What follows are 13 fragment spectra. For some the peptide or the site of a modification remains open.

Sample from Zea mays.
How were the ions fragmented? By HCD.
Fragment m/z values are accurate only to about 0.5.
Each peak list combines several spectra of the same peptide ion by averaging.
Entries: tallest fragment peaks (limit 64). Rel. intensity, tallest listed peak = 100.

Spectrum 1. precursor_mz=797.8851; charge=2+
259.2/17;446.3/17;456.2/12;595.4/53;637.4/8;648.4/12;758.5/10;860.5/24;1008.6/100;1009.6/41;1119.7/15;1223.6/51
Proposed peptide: LEESQLQTAMETSK (low, 60%)
Peak labels: 595.4 = y5 | 1008.6 = y9 | 1223.6 = y11 +SQ | 446.3 = y4-H2O | 648.4 = y6-H2O | 1119.7 = y10-NH3 | 1009.6 = y9 iso1

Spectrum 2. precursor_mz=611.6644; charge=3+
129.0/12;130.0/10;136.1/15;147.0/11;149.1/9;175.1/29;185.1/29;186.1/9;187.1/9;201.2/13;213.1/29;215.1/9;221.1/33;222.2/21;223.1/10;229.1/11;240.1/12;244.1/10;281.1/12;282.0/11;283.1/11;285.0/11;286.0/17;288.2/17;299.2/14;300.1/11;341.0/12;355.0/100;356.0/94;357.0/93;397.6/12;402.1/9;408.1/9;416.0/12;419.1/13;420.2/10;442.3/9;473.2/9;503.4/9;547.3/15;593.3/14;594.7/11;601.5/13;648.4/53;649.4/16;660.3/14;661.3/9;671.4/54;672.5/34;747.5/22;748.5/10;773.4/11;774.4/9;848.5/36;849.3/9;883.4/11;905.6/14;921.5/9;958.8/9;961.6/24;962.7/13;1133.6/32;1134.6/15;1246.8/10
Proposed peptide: N[Deamidated]GVTATDLVLTVTQMLR (high, 99%)
Mods: deamidation on N1; Elemental formula: C78H137N21O27S; Backbone bonds with an ion: 8 of 16; Order not shown by the fragments: N1-D7, L8-V9, Q14-M15
Peak labels: 175.1 = y1 +R | 288.2 = y2 +L | 547.3 = y4 +QM | 648.4 = y5 +T | 747.5 = y6 +V | 848.5 = y7 +T | 961.6 = y8 +L | 660.3 = b7 | 593.3 = b12++ | 244.1 = a3 | 773.4 = b8 or b15++ | 649.4 = y5 iso1 | 748.5 = y6 iso1 | 849.3 = y7 iso1 | 962.7 = y8 iso1

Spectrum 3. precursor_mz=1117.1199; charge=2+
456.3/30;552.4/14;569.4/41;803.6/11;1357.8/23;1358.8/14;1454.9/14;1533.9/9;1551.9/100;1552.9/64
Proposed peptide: QVIDIIPPGPELLVSEGESIK (fairly high, 90%)
Mods: none; Elemental formula: C101H169N23O33; Backbone bonds with an ion: 5 of 20; Order not shown by the fragments: Q1-D4, G9-K21
Peak labels: 1357.8 = y13 | 1454.9 = y14 +P | 1551.9 = y15 +P | 456.3 = b4 | 569.4 = b5 +I | 1533.9 = y15-H2O | 552.4 = b5-NH3 | 1358.8 = y13 iso1 | 1552.9 = y15 iso1

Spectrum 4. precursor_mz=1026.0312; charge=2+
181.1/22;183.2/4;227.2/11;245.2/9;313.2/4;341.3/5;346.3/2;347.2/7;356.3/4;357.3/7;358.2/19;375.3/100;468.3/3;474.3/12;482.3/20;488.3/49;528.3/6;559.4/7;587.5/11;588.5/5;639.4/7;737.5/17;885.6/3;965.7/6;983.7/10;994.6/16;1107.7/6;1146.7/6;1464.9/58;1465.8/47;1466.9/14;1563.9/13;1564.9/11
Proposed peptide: NM[Oxidation]IIVPEMIGSIVGVYN[Deamidated]GK (fairly high, 90%)
Mods: oxidation on M2 and deamidation on N17; Elemental formula: C91H151N21O28S2; Backbone bonds with an ion: 7 of 18; Order not shown by the fragments: N1-I3, P6-M8, G10-I12, V13-V15, Y16-K19
Peak labels: 482.3 = y4 | 737.5 = y7 +VGV | 994.6 = y10 +GSI | 1107.7 = y11 +I | 1464.9 = y14 +PEM | 1563.9 = y15 +V | 375.3 = b3 +NM[Oxidation]I | 488.3 = b4 +I | 587.5 = b5 +V | 245.2 = b2-NH3 | 357.3 = b3-H2O | 358.2 = b3-NH3 | 347.2 = a3 | 559.4 = a5 | 588.5 = b5 iso1 | 1465.8 = y14 iso1 | 1564.9 = y15 iso1

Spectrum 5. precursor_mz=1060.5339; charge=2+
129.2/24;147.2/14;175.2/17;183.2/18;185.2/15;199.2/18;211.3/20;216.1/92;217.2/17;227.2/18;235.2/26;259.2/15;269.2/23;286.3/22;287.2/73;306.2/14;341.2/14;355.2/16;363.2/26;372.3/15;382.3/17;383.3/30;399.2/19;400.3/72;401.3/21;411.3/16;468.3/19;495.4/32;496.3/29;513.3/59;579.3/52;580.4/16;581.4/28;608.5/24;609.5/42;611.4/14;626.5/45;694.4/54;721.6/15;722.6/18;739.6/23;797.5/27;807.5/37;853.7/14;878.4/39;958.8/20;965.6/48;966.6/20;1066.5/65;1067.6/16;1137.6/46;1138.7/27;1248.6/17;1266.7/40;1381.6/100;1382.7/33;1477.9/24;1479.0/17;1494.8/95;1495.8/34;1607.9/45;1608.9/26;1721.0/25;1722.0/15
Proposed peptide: NTAILLLDEATSALDSESEK (high, 99%)
Mods: none; Elemental formula: C89H150N22O37; Backbone bonds with an ion: 15 of 19; Order not shown by the fragments: N1-T2, T11-S12, S16-E17, S18-E19
Peak labels: 147.2 = y1 +K | 363.2 = y3 +SE | 579.3 = y5 +SE | 694.4 = y6 +D | 807.5 = y7 +L | 878.4 = y8 +A | 1066.5 = y10 +TS | 1137.6 = y11 +A | 1266.7 = y12 +E | 1381.6 = y13 +D | 1494.8 = y14 +L | 1607.9 = y15 +L | 1721.0 = y16 +L | 216.1 = b2 +NT | 287.2 = b3 +A | 400.3 = b4 +I | 513.3 = b5 +L | 626.5 = b6 +L | 739.6 = b7 +L | 129.2 = y1-H2O | 1248.6 = y12-H2O | 199.2 = b2-NH3 | 269.2 = b3-H2O | 382.3 = b4-H2O | 383.3 = b4-NH3 | 495.4 = b5-H2O | 608.5 = b6-H2O | 609.5 = b6-NH3 | 721.6 = b7-H2O | 722.6 = b7-NH3 | 372.3 = a4 | 259.2 = a3 or y2-NH3 | 965.6 = b9-H2O or y9 | 401.3 = b4 iso1 | 580.4 = y5 iso1 | 1067.6 = y10 iso1 | 1382.7 = y13 iso1 | 1495.8 = y14 iso1 | 1608.9 = y15 iso1 | 1722.0 = y16 iso1

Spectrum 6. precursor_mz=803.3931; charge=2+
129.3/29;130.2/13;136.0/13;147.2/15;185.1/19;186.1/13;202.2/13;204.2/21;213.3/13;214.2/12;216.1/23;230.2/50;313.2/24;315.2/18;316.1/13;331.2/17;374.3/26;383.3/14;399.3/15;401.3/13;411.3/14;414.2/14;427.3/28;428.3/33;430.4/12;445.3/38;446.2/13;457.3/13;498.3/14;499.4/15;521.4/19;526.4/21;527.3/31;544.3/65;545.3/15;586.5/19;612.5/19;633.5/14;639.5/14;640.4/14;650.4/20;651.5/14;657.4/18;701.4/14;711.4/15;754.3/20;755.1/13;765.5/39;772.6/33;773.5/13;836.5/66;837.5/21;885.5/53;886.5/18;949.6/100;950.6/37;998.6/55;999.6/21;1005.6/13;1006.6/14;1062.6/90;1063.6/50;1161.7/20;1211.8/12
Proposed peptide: NDTNVILADEM[Oxidation]GLGK (high, 99%)
Mods: oxidation on M11; Elemental formula: C66H112N18O26S; Backbone bonds with an ion: 12 of 14; Order not shown by the fragments: N1-D2, G12-L13
Peak labels: 147.2 = y1 +K | 204.2 = y2 +G | 374.3 = y4 +GL | 521.4 = y5 +M[Oxidation] | 650.4 = y6 +E | 765.5 = y7 +D | 383.3 = y7++ | 836.5 = y8 +A | 949.6 = y9 +L | 1062.6 = y10 +I | 1161.7 = y11 +V | 230.2 = b2 +ND | 331.2 = b3 +T | 445.3 = b4 +N | 544.3 = b5 +V | 657.4 = b6 +I | 313.2 = b3-H2O | 427.3 = b4-H2O | 428.3 = b4-NH3 | 527.3 = b5-NH3 | 640.4 = b6-NH3 | 202.2 = a2 | 446.2 = b4 iso1 | 545.3 = b5 iso1 | 837.5 = y8 iso1 | 950.6 = y9 iso1 | 1063.6 = y10 iso1

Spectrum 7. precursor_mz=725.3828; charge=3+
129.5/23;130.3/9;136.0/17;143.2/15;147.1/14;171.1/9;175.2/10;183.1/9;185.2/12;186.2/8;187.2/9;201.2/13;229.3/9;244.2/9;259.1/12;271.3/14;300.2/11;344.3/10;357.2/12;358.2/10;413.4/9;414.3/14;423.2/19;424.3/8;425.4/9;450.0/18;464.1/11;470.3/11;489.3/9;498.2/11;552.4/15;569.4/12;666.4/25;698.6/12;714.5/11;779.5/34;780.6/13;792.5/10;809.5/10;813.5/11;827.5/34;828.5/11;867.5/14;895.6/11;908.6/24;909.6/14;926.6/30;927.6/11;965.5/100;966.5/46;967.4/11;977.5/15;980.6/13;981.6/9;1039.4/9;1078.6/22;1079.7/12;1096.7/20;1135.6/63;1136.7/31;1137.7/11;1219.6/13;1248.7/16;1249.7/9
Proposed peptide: LGKNGVEEVLGLGELNEFEK (high, 99%)
Mods: none; Elemental formula: C96H156N24O33; Backbone bonds with an ion: 13 of 19; Order not shown by the fragments: L1-N4, G13-E14, F18-E19
Peak labels: 147.1 = y1 +K | 423.2 = y3 +FE | 552.4 = y4 +E | 666.4 = y5 +N | 779.5 = y6 +L | 965.5 = y8 +GE | 1078.6 = y9 +L | 1135.6 = y10 +G | 1248.7 = y11 +L | 413.4 = b4 | 470.3 = b5 +G | 569.4 = b6 +V | 827.5 = b8 +EE | 414.3 = b8++ | 926.6 = b9 +V | 464.1 = b9++ | 1096.7 = b11 +LG | 809.5 = b8-H2O | 143.2 = a2 | 271.3 = a3 | 698.6 = b14++ or b7 | 908.6 = y7 or b9-H2O | 780.6 = y6 iso1 | 828.5 = b8 iso1 | 927.6 = b9 iso1 | 966.5 = y8 iso1 | 1079.7 = y9 iso1 | 1136.7 = y10 iso1 | 1249.7 = y11 iso1

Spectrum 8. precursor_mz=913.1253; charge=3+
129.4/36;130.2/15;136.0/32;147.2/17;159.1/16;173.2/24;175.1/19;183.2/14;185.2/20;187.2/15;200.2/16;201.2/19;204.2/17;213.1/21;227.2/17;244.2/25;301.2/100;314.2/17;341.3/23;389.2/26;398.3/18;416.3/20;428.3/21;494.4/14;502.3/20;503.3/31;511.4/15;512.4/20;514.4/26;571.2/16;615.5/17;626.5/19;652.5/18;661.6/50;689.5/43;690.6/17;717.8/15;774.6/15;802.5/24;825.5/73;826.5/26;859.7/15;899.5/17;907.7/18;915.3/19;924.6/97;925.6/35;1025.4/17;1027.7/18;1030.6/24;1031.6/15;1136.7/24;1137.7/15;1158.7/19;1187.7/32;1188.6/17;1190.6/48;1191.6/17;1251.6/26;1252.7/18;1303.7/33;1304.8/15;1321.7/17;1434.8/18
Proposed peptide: NLQRPTDVPDQGLLC[Carbamidomethyl]DLLWSDPGK (high, 99%)
Mods: carbamidomethylation on C15; Elemental formula: C119H189N33O39S; Backbone bonds with an ion: 16 of 23; Order not shown by the fragments: N1-R4, P5-D7, Q11-G12, D16-L17
Peak labels: 147.2 = y1 +K | 204.2 = y2 +G | 301.2 = y3 +P | 416.3 = y4 +D | 503.3 = y5 +S | 689.5 = y6 +W | 802.5 = y7 +L | 1030.6 = y9 +DL | 1190.6 = y10 +C[Carbamidomethyl] | 1303.7 = y11 +L | 907.7 = y16++ | 512.4 = b4 | 825.5 = b7 +PTD | 924.6 = b8 +V | 511.4 = b9++ +P | 1136.7 = b10 +D | 1321.7 = b12 +QG | 661.6 = b12++ | 1434.8 = b13 +L | 774.6 = b14++ +L | 1025.4 = b18++ | 187.2 = y2-NH3 | 398.3 = y4-H2O | 494.4 = b4-H2O | 200.2 = a2 | 652.5 = y11++ or b12-H2O++ | 159.1 = W immonium | 690.6 = y6 iso1 | 826.5 = b7 iso1 | 925.6 = b8 iso1 | 1031.6 = y9 iso1 | 1137.7 = b10 iso1 | 1304.8 = y11 iso1

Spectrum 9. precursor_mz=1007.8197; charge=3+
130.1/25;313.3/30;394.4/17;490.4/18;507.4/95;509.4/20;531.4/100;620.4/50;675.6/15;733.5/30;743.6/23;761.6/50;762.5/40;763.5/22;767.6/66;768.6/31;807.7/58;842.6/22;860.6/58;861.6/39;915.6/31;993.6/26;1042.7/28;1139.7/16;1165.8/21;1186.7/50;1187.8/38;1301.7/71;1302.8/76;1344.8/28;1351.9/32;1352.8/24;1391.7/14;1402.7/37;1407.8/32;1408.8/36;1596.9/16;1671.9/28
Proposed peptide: LVHTGPGVVSM[Oxidation]ANAGPN[Deamidated]TN[Deamidated]GSQFFIC[Carbamidomethyl]TVK (low, 60%); LVHTGPGVVSM[Oxidation]AN[Deamidated]AGPNTN[Deamidated]GSQFFIC[Carbamidomethyl]TVK (very low, 25%)
Same sequence; the site is what is uncertain.
Peak labels (top candidate): 507.4 = y4 | 620.4 = y5 +I | 767.6 = y6 +F | 1042.7 = y8 +QF | 1186.7 = y10 +GS | 1301.7 = y11 +N[Deamidated] | 1402.7 = y12 +T | 1671.9 = y15 +GPN[Deamidated] | 761.6 = b8 | 860.6 = b9 +V | 1165.8 = b12 +SM[Oxidation]A | 1407.8 = b15 +NAG | 130.1 = y1-NH3 | 1596.9 = y14-H2O | 490.4 = b5-H2O | 743.6 = b8-H2O | 842.6 = b9-H2O | 733.5 = a8 | 768.6 = y6 iso1 | 861.6 = b9 iso1 | 1187.8 = y10 iso1

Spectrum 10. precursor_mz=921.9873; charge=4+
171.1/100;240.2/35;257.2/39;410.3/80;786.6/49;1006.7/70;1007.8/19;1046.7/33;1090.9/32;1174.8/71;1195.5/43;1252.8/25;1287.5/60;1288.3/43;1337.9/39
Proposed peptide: LGLDYVDILHAHDIEFTHLEQIVNETIPALQK (low, 60%)
Peak labels: 171.1 = b2 +LG | 1287.5 = b22++ | 257.2 = y2-H2O | 1046.7 = y18-H2O++

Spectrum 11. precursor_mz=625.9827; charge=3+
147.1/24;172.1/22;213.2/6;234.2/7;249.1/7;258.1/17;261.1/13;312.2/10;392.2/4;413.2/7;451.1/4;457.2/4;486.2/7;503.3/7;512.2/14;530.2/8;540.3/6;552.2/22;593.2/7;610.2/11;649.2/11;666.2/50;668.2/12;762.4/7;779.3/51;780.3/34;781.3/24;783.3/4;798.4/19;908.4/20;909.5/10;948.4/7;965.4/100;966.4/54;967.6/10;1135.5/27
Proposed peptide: NGVEEVLGLGELNEFEK (high, 99%)
Mods: none; Elemental formula: C82H130N20O30; Backbone bonds with an ion: 9 of 16; Order not shown by the fragments: N1-G2, V3-L7, E14-E16
Peak labels: 147.1 = y1 +K | 552.2 = y4 +EFE | 666.2 = y5 +N | 779.3 = y6 +L | 908.4 = y7 +E | 965.4 = y8 +G | 1135.5 = y10 +GL | 172.1 = b2 +NG | 798.4 = b8 | 258.1 = y2-H2O | 649.2 = y5-NH3 | 762.4 = y6-NH3 | 948.4 = y8-NH3 | 512.2 = b5-NH3 | 610.2 = b6-H2O | 909.5 = y7 iso1 | 966.4 = y8 iso1

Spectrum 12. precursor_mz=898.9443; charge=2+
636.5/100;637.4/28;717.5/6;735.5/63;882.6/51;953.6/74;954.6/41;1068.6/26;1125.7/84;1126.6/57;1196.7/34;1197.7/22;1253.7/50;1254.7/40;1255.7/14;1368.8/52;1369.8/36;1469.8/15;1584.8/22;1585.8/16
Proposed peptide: LVDTN[Deamidated]GAGDAFVGGFLSR (high, 99%)
Mods: deamidation on N5; Elemental formula: C79H121N21O27; Backbone bonds with an ion: 11 of 17; Order not shown by the fragments: L1-V2, G13-R18
Peak labels: 636.5 = y6 | 735.5 = y7 +V | 882.6 = y8 +F | 953.6 = y9 +A | 1068.6 = y10 +D | 1125.7 = y11 +G | 1196.7 = y12 +A | 1253.7 = y13 +G | 1368.8 = y14 +N[Deamidated] | 1469.8 = y15 +T | 1584.8 = y16 +D | 717.5 = y7-H2O | 637.4 = y6 iso1 | 954.6 = y9 iso1 | 1126.6 = y11 iso1 | 1197.7 = y12 iso1 | 1254.7 = y13 iso1 | 1369.8 = y14 iso1 | 1585.8 = y16 iso1

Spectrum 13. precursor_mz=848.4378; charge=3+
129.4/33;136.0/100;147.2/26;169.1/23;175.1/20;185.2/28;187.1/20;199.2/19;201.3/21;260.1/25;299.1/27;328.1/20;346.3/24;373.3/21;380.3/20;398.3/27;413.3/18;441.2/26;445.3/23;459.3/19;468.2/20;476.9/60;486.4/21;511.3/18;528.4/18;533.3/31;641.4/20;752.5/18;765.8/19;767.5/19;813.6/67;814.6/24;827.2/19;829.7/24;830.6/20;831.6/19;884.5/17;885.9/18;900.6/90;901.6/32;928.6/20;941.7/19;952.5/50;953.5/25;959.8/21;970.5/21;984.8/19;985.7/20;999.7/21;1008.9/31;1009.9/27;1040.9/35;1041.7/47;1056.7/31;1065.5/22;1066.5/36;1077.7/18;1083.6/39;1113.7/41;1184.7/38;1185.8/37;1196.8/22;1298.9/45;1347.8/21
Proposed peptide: NPNDNTQVSLIYANVSPDDILLK (high, 99%)
Mods: none; Elemental formula: C111H179N29O39; Backbone bonds with an ion: 13 of 22; Order not shown by the fragments: N1-D4, N5-S9, P17-D19
Peak labels: 147.2 = y1 +K | 260.1 = y2 +L | 373.3 = y3 +L | 486.4 = y4 +I | 813.6 = y7 +PDD | 900.6 = y8 +S | 999.7 = y9 +V | 1113.7 = y10 +N | 1184.7 = y11 +A | 1347.8 = y12 +Y | 441.2 = b4 | 970.5 = b9 | 1083.6 = b10 +L | 1196.8 = b11 +I | 952.5 = b9-H2O | 1065.5 = b10-H2O | 136.0 = Y immonium | 814.6 = y7 iso1 | 901.6 = y8 iso1 | 953.5 = b9-H2O iso1